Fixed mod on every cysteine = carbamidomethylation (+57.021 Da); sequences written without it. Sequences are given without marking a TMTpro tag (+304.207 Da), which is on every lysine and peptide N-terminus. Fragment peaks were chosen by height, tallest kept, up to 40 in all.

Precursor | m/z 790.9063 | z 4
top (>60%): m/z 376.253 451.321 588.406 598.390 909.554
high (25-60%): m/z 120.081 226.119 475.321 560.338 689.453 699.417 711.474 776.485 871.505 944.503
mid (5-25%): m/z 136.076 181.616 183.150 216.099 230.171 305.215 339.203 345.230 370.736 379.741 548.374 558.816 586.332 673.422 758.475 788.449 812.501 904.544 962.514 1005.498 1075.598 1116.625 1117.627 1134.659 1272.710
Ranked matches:
1) AVLTSQETLFGGSDCTGNFCLFK: fairly confident, 90%
Modified residues: only the fixed ones; Share of listed intensity explained: 56%; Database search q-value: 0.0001; Protein: Serotransferrin (Tf, Q921I1); Residues: 619-641; Residues the ladder does not order: E7-F19
Peak identities:
  451.321 y1
  598.390 y2
  711.474 y3
  871.505 y4
  376.253 b1
  475.321 b2
  588.406 b3
  689.453 b4
  776.485 b5
  904.544 b6
  758.475 b5-H2O
  1116.625 b8-H2O
  216.099 int SQ
  120.081 immonium F
  305.215 whole tag
  1117.627 b8-H2O M+1

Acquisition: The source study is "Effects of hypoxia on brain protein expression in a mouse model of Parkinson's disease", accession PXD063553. Sampled organism(s): Mus musculus. Experimental condition: strain: C57BL/6J; material: substantia nigra; extract: phosphopeptide enrichment (Fe-NTA); method: TMTpro multiplex, Orbitrap LC-MS/MS; mixed conditions: alpha-synuclein monomer or preformed fibril injection, normoxia (21% oxygen) or hypoxia (11% oxygen). Proteolysis: trypsin. How were the ions fragmented? By HCD.